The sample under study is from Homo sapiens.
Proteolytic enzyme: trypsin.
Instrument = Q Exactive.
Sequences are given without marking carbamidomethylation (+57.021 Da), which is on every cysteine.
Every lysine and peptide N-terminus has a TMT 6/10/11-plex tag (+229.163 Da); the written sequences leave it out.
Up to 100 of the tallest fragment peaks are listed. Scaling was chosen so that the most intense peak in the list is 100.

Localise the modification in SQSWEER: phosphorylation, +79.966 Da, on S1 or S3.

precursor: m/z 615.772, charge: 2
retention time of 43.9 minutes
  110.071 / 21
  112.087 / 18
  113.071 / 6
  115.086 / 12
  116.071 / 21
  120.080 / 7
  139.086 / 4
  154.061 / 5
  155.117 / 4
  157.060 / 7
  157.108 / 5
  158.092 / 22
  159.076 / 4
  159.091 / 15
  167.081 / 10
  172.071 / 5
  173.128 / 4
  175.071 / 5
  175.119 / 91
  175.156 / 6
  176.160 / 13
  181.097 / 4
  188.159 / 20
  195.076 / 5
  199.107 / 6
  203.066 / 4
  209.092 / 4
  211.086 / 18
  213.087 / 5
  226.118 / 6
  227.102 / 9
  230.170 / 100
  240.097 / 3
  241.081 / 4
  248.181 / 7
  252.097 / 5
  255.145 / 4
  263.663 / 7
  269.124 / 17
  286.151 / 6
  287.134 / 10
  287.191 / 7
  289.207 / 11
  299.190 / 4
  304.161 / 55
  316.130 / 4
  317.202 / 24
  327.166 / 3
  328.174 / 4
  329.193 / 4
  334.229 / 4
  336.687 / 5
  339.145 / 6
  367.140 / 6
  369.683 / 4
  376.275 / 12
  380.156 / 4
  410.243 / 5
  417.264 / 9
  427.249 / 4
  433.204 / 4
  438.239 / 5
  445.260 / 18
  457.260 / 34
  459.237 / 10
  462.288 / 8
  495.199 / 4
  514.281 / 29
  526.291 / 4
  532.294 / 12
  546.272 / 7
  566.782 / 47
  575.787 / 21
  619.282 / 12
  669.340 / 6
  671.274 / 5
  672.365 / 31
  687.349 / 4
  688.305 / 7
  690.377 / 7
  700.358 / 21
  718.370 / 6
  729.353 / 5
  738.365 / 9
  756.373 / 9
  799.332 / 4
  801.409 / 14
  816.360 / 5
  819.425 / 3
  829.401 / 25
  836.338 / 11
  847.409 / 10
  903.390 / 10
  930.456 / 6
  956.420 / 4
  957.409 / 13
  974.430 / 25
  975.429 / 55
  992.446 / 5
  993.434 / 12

It is S3, and not S1, that fits b1 at 317.202 and b2 at 445.260. Site = S3; peptide = SQS(+79.97)WEER.

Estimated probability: 99%
Peaks accounted for: 230.170 cleaved tag | 175.119 y1 | 304.161 y2 | 566.782 prec-H3PO4²⁺ | 514.281 b3-H3PO4 | 829.401 b5-H3PO4 | 317.202 b1 | 158.092 y1-NH3 | 700.358 b4-H3PO4 | 445.260 b2 | 112.087 R-NH3 immonium | 159.091 W immonium | 619.282 y4 | 289.207 a1 | 287.134 y2-NH3 | 417.264 a2 | 688.305 y5-H3PO4 | 286.151 y2-H2O | 157.108 y1-H2O | 816.360 y6-H3PO4 | 433.204 y3 | 427.249 b2-H2O